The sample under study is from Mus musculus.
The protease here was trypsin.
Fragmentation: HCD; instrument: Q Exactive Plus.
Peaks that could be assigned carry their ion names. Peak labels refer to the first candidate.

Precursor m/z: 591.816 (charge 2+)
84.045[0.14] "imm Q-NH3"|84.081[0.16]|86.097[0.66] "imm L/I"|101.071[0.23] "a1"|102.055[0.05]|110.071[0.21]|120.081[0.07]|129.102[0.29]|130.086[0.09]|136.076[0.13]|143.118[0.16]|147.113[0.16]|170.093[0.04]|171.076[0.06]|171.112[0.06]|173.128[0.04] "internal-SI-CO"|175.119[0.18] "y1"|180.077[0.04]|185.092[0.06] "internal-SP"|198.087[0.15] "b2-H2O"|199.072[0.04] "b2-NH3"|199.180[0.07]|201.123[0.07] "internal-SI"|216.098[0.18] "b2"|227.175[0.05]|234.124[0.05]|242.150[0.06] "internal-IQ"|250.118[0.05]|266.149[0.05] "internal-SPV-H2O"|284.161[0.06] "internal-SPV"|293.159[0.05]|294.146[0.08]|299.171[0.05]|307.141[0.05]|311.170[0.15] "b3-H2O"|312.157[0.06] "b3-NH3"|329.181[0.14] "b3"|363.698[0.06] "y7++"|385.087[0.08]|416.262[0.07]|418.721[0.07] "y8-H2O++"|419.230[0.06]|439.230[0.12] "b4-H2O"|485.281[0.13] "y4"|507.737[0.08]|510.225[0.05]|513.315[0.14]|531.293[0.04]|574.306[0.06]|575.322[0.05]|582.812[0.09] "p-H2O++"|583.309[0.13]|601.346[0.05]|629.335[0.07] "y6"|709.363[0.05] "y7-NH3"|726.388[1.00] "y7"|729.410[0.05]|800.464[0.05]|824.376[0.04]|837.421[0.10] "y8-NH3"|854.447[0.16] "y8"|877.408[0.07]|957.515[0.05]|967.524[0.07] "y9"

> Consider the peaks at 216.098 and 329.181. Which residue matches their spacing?
gap=113.083; residue=leucine or isoleucine (L/I); residue mass=113.084

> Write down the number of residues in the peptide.
It has 11 residues.

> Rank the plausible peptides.
QSIQPGSPVNR
Conf.: 0.99

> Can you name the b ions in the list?
b2 and b3.

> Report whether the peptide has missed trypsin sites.
No, none.